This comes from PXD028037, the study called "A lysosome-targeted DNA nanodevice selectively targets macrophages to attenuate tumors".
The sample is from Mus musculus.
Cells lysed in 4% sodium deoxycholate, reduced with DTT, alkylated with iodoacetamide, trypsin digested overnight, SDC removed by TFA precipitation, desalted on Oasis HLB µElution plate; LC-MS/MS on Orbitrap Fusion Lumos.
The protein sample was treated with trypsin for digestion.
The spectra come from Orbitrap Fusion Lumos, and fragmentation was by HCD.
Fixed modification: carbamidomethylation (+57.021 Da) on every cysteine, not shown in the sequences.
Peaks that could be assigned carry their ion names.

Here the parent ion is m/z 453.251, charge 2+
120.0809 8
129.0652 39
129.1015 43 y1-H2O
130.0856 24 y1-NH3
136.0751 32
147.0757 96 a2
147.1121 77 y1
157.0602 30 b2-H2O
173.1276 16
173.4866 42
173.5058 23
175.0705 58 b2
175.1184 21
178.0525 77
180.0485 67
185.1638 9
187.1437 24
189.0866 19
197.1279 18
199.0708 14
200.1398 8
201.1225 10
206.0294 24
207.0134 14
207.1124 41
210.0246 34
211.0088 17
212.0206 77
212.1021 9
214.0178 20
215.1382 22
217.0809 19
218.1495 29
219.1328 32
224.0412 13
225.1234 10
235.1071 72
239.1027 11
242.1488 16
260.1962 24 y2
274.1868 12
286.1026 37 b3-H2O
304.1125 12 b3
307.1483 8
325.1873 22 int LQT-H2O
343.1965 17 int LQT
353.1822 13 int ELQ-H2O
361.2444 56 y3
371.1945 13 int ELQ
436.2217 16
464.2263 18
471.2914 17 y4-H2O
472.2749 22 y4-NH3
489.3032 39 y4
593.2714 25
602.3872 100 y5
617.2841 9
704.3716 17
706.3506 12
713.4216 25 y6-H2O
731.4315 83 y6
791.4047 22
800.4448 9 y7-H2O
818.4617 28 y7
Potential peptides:
  SSELQTIK (99%)
Formula: C38H68N10O15; Calculated mass: 904.4866 Da; Backbone bonds with an ion: 7 of 7; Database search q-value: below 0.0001; Species: Mus musculus